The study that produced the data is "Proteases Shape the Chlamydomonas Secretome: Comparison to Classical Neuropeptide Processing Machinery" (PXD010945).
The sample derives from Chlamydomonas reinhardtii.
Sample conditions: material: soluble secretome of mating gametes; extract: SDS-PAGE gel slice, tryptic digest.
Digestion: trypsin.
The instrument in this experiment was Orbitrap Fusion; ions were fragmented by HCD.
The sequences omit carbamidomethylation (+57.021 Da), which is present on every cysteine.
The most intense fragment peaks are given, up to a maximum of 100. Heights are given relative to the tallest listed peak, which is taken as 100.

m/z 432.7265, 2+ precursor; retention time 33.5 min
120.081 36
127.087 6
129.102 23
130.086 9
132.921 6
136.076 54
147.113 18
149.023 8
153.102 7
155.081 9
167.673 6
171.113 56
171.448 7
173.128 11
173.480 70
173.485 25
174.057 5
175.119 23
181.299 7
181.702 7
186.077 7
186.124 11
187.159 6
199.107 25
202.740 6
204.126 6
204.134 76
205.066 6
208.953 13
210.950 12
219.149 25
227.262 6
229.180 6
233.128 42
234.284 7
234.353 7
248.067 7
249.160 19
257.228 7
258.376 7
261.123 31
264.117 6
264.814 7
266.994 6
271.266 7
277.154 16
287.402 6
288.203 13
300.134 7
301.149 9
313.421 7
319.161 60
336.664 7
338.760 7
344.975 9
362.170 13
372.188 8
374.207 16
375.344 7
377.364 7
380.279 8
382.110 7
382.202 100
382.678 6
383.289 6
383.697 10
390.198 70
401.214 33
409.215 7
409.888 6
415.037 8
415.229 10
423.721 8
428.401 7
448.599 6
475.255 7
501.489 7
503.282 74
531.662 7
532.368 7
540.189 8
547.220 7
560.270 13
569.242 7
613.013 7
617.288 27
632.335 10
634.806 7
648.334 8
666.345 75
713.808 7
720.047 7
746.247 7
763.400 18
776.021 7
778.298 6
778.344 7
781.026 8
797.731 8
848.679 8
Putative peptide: TPYLAN[Deamidated]GK, confident
Formula: C39H61N9O13
Calculated mass: 863.4389 Da
Precursor mass error: -0.5 ppm
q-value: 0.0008
Neutral mass: 863.438 Da
Stretches of unproven order: none
Interpreted peaks: 147.11 (y1 +K), 204.13 (y2 +G), 319.16 (y3 +N[Deamidated]), 390.20 (y4 +A), 503.28 (y5 +L), 666.35 (y6 +Y), 763.40 (y7 +P), 382.20 (y7^2), 199.11 (b2 +TP), 362.17 (b3 +Y), 475.26 (b4 +L), 129.10 (y1-H2O), 130.09 (y1-NH3), 186.12 (y2-H2O), 301.15 (y3-H2O), 372.19 (y4-H2O), 171.11 (a2), 423.72 (precursor-H2O^2), 233.13 (internal PY-CO), 249.16 (internal YL-CO), 261.12 (internal PY), 277.15 (internal YL), 374.21 (internal PYL), 560.27 (internal PYLAN[Deamidated]), 617.29 (internal PYLAN[Deamidated]G), 136.08 (immonium Y)